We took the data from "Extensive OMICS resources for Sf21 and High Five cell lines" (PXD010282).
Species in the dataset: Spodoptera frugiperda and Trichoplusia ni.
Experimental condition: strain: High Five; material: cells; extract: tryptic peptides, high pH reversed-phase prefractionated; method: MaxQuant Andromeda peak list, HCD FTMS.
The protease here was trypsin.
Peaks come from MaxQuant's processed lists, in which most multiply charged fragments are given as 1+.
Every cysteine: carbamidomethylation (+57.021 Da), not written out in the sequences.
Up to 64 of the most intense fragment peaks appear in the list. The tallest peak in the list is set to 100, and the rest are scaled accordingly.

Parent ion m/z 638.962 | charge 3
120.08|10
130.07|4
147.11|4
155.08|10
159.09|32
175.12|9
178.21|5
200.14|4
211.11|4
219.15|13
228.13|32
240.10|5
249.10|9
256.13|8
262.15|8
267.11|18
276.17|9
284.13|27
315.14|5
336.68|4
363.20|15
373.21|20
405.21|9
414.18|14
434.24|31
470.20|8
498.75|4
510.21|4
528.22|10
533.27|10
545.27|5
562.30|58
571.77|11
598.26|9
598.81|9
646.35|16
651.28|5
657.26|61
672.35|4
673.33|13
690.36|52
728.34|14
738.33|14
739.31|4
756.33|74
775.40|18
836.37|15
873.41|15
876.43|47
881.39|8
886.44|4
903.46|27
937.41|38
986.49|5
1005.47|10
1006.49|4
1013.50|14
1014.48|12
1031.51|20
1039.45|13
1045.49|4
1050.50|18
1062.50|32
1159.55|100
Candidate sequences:
1. EHFNEVPGEWQQATSR [99%]
Calculated monoisotopic mass: 1913.8656 Da; Bonds covered: 14 of 15; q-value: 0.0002; From protein: DNA ligase (LOC113494405, A0A7E5VJR0); Protein's organism: Trichoplusia ni; Neutral mass: 1913.864 Da
Peak annotations: [(120.08, "F immonium"), (155.08, "internal PG"), (159.09, "W immonium"), (175.12, "y1+"), (249.10, "b2-H2O+"), (262.15, "y2+"), (267.11, "b2+"), (284.13, "internal PGE"), (315.14, "internal WQ"), (336.68, "y6-H2O++"), (363.20, "y3+"), (414.18, "b3+"), (434.24, "y4+"), (470.20, "internal PGEW"), (510.21, "b4-H2O+"), (528.22, "b4+"), (545.27, "y5-NH3+"), (562.30, "y5+"), (598.26, "internal PGEWQ"), (657.26, "b5+"), (672.35, "y6-H2O+"), (673.33, "y6-NH3+"), (690.36, "y6+"), (728.34, "a6+"), (738.33, "b6-H2O+"), (739.31, "b6-NH3+"), (756.33, "b6+"), (876.43, "y7+"), (1005.47, "y8+"), (1039.45, "b9+"), (1062.50, "y9+"), (1159.55, "y10+")]